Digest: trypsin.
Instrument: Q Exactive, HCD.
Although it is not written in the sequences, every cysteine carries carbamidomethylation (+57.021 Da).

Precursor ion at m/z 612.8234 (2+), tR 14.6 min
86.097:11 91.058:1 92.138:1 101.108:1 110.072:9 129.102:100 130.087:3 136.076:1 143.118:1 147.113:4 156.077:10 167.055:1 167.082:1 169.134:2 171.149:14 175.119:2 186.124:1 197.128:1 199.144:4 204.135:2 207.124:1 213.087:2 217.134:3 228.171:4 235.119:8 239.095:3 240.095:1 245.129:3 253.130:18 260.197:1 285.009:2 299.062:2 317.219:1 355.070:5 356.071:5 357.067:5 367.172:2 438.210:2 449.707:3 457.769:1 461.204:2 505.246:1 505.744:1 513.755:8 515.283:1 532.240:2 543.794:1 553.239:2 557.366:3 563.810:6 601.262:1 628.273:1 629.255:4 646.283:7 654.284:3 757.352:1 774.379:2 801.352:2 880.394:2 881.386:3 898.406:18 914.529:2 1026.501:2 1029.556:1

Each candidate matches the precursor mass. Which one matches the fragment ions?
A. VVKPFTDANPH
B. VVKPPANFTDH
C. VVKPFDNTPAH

Which one? A, VVKPFTDANPH. Matched fragment ions of the b and y series: 12 for A, 7 for B and 8 for C.

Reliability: firm, 99%
Annotated peaks:
156.077	y1
253.130	y2
367.172	y3
438.210	y4
553.239	y5
654.284	y6
801.352	y7
898.406	y8
449.707	y8^2+
1026.501	y9
513.755	y9^2+
199.144	b2
235.119	y2-H2O
880.394	y8-H2O
881.386	y8-NH3
505.246	y9-NH3^2+
171.149	a2
461.204	int. PFTD
532.240	int. PFTDA
646.283	int. PFTDAN
101.108	immonium K
110.072	immonium H
505.744	y9-NH3^2+ isotope